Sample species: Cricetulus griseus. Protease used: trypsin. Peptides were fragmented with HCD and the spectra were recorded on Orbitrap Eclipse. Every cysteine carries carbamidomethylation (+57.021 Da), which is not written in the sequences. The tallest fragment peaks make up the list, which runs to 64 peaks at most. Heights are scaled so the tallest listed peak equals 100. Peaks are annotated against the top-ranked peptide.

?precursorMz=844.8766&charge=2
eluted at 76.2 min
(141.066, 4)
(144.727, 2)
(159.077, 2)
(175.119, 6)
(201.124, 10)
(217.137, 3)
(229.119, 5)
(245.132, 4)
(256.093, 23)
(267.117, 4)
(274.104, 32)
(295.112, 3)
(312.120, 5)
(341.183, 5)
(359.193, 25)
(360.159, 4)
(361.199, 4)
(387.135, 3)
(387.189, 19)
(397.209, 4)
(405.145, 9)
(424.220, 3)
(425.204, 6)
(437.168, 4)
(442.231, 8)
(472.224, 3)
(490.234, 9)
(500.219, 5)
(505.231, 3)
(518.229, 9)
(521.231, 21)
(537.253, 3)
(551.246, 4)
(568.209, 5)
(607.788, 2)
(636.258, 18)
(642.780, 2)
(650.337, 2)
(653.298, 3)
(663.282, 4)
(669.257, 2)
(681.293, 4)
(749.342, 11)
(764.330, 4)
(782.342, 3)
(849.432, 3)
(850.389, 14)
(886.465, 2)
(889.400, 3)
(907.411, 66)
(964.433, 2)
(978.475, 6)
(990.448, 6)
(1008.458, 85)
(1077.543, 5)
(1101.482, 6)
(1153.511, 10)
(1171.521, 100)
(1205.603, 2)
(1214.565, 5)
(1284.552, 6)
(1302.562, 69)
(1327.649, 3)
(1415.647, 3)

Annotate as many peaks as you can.
175.119 y1+; 361.199 y2+; 521.231 y3+; 636.258 y4+; 749.342 y5+; 850.389 y6+; 907.411 y7+; 1008.458 y8+; 1171.521 y9+; 1302.562 y10+; 1415.647 y11+; 159.077 b2+; 274.104 b3+; 387.189 b4+; 518.229 b5+; 681.293 b6+; 782.342 b7+; 889.400 y7-H2O+; 990.448 y8-H2O+; 1153.511 y9-H2O+; 1284.552 y10-H2O+; 642.780 y10-H2O++; 141.066 b2-H2O+; 256.093 b3-H2O+; 500.219 b5-H2O+; 663.282 b6-H2O+; 764.330 b7-H2O+; 359.193 a4+; 490.234 a5+; 653.298 a6+; 217.137 internal-IM-CO; 229.119 internal-DI; 245.132 internal-IM; 267.117 internal-MY-CO; 295.112 internal-MY; 360.159 internal-DIM

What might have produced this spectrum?
GTDIMYTGTIDCWR, probability 0.99
Another precursor seems to contribute: TVNRQEEEDLLQVEAQLSSDTK (3+, m/z 844.75): 201.124 b2+; 537.253 y5+; 650.337 y6+; 849.432 y8+; 978.475 y9+; 1077.543 y10+; 1101.482 b9+; 1205.603 y11+; 1214.565 b10+; 1327.649 b11+